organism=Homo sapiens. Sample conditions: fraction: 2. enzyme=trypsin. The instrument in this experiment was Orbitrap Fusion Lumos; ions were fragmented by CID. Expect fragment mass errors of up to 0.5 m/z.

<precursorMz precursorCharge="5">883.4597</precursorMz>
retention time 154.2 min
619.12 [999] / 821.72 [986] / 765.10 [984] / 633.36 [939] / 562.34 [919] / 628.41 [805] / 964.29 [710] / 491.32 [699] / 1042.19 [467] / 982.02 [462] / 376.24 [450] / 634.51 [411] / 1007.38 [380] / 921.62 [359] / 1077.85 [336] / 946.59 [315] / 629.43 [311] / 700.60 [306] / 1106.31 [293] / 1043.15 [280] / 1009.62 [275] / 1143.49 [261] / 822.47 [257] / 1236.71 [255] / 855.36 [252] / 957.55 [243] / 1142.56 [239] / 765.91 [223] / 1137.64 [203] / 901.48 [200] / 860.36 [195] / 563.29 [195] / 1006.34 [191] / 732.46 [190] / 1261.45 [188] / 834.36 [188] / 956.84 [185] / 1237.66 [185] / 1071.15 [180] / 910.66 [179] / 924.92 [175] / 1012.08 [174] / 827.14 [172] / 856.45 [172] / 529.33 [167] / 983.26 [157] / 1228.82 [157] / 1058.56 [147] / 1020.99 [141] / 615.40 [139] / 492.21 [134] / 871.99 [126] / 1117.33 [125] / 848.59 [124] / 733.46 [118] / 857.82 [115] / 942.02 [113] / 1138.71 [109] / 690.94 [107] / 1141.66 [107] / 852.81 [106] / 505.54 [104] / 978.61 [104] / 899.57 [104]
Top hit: (+229.16)-AIDVPGQVQVYELQPSNLEADQPLQAIMEM(+15.99)GAVAADK(+229.16) (0.65); (+229.16)-AIDVPGQVQVYELQPSNLEADQPLQAIM(+15.99)EMGAVAADK(+229.16) (0.25)
Too few site-determining ions to place the modification firmly.
From protein: BAG family molecular chaperone regulator 3 (BAG3, O95817) | Residues: 498-534
What each peak is under the best match:
y1	376.24
y2	491.32
y2 13C	492.21
b3	529.33
y3	562.34
y3 13C	563.29
y4-H2O	615.40
b4	628.41
b4 13C	629.43
y4	633.36
y4 13C	634.51
y11 2+	690.94
y5	732.46
y7	860.36
b7	910.66
y8	1007.38
b8	1009.62
y19 2+	1117.33
b9	1137.64
b9 13C	1138.71
b10	1236.71
b10 13C	1237.66